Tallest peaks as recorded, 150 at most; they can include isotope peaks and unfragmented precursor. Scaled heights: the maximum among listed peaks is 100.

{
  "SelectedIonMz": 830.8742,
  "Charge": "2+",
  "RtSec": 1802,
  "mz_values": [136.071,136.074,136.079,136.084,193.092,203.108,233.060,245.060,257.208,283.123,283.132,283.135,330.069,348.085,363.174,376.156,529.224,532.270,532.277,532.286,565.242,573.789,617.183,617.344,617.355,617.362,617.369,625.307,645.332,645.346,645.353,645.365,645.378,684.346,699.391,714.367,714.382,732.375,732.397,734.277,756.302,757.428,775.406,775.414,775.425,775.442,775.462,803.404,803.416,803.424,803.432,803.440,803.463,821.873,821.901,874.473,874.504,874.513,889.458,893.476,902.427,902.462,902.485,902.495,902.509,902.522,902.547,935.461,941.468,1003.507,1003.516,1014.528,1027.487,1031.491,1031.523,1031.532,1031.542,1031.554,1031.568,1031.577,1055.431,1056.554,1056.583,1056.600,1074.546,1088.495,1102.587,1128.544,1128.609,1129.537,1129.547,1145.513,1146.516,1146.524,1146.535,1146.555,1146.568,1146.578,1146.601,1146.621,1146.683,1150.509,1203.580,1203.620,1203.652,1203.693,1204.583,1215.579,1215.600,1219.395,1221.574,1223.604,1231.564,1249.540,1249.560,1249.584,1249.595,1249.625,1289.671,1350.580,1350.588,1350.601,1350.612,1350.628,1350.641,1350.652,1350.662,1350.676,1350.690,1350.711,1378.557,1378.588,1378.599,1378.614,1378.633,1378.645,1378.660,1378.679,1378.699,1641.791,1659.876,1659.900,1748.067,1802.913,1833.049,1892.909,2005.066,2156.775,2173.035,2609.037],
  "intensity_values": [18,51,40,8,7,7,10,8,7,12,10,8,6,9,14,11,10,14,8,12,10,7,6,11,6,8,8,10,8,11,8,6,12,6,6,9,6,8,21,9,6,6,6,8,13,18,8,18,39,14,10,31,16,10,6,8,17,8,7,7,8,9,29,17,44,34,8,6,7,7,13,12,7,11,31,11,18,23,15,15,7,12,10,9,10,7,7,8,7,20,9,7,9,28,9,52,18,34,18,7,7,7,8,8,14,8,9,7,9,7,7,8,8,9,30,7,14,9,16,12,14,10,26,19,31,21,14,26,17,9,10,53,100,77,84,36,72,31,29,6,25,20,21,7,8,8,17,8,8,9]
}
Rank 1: RPMFISAVEDCEYT - 99%
Molecular formula: C72H109N17O24S2
Error: +4.0 ppm
Bond coverage: 9 of 13
Protein match: Cation-independent mannose-6-phosphate receptor (IGF2R, P11717)
Protein's organism: Homo sapiens
Identified fragments:
  136.074 imm Y
  283.132 y2
  532.270 b4
  573.789 b10(2+)
  617.362 a5
  625.307 b11(2+)
  645.346 b5
  714.367 b6-18
  732.397 b6
  775.425 a7
  803.424 b7
  821.873 parent-18(2+)
  874.504 a8
  902.495 b8
  1014.528 b9-17
  1031.532 b9
  1128.544 b10-18
  1129.537 b10-17
  1129.547 b10-18 iso1
  1146.555 b10
  1221.574 a11
  1231.564 b11-18
  1249.560 b11
  1350.612 a12
  1378.614 b12

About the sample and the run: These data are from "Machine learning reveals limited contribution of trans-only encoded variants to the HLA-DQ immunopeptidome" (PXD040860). The biological material was derived from Homo sapiens. HLA-DQ affinity purification with SPVL3 antibody from cell pellets, acid elution, offline C18 RP-HPLC fractionation at pH 2 (2-min fractions), with iRT peptides added; nanoLC C18 gradient, TripleTOF 5600, positive mode IDA with CID. Sample conditions: run type: fraction series; strain: IHW09063; material: HLA-homozygous B lymphoblastoid cells; medium: RPMI with 15% fetal bovine serum and sodium pyruvate; extract: HLA-DQ-bound peptides (SPVL3 antibody affinity eluate); fraction: RP-HPLC fraction 23. The workflow contained no protease digestion step. The mass spectrometer was TripleTOF 5600.